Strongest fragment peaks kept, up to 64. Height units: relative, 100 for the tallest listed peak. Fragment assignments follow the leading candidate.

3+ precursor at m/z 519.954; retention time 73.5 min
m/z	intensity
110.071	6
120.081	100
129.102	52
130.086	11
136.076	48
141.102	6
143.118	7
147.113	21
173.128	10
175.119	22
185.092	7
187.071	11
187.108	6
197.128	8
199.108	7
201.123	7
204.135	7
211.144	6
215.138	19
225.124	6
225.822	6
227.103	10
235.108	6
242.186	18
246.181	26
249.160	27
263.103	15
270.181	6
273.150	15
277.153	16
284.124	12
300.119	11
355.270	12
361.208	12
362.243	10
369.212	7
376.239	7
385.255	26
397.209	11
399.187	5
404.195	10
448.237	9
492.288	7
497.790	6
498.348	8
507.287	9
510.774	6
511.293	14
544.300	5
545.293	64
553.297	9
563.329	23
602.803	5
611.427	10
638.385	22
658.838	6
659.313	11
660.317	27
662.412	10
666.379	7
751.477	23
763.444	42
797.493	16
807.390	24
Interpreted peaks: {"147.113": "y1", "246.181": "y2", "361.208": "y3", "448.237": "y4", "545.293": "y5", "273.150": "y5²⁺", "660.317": "y6", "807.390": "y7", "404.195": "y7²⁺", "658.838": "y12²⁺", "242.186": "b2", "355.270": "b3", "638.385": "b6", "751.477": "b7", "376.239": "b7²⁺", "507.287": "b9²⁺", "129.102": "y1-H2O", "130.086": "y1-NH3", "185.092": "internal-PS", "187.071": "internal-EG", "199.108": "internal-PE-CO", "211.144": "internal-IP", "227.103": "internal-PE", "235.108": "internal-FD-CO", "263.103": "internal-FD", "284.124": "internal-PEG", "300.119": "internal-DPS", "397.209": "internal-IPEG", "399.187": "internal-PSN(+0.98)V", "120.081": "imm(F)"}
Best candidate: LKIPEGLFDPSN(+0.98)VK (almost certain)
PTMs: deamidation on N12 | Molecular formula: C72H116N16O22 | Bonds covered: 10 of 13

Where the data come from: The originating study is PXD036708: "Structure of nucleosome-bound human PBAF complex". Biological source: Homo sapiens. Experimental condition: strain: Expi293F; material: purified recombinant PBAF complex bound to acetylated nucleosome; treatment: DSS cross-linking with ADP-BeF3. The protease here was trypsin. Mass spectrometer Q Exactive, fragmentation HCD.